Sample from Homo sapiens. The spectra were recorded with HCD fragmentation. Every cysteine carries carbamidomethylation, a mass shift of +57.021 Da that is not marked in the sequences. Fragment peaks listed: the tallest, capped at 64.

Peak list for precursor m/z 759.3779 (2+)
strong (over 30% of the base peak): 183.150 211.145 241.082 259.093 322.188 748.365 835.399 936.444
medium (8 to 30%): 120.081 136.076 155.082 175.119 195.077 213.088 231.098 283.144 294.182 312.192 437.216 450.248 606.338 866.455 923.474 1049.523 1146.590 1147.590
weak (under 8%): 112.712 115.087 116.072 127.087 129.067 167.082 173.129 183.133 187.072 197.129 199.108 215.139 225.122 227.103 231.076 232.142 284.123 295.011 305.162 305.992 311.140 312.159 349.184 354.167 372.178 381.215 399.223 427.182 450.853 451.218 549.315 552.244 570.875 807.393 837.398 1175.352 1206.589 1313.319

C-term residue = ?
Arginine, written R.

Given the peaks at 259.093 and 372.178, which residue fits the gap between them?
Gap of 113.085 observed, consistent with residue mass 113.084 for leucine or isoleucine (L/I).

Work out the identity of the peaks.
y1 +R (175.119), y2 +F (322.188), y3 +D (437.216), y4 +D (552.244), y6 +PV (748.365), y7 +S (835.399), y8 +T (936.444), y9 +L (1049.523), y10 +P (1146.590), b2 +Q(deam)E (259.093), b3 +L (372.178), y2-NH3 (305.162), b2-H2O (241.082), b3-H2O (354.167), b4-H2O (451.218), a2 (231.098), int(LP-CO) (183.150), int(PV) (197.129), int(LP) (211.145), int(LT) (215.139), int(PLT-H2O) (294.182), int(PLT) (312.192), int(PLTS) (399.223), int(PVDD) (427.182), imm F (120.081), y10 isotope (1147.590)

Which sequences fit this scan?
  Q(deam)ELPLTSPVDDFR, probability 0.99

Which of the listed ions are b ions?
b2 and b3.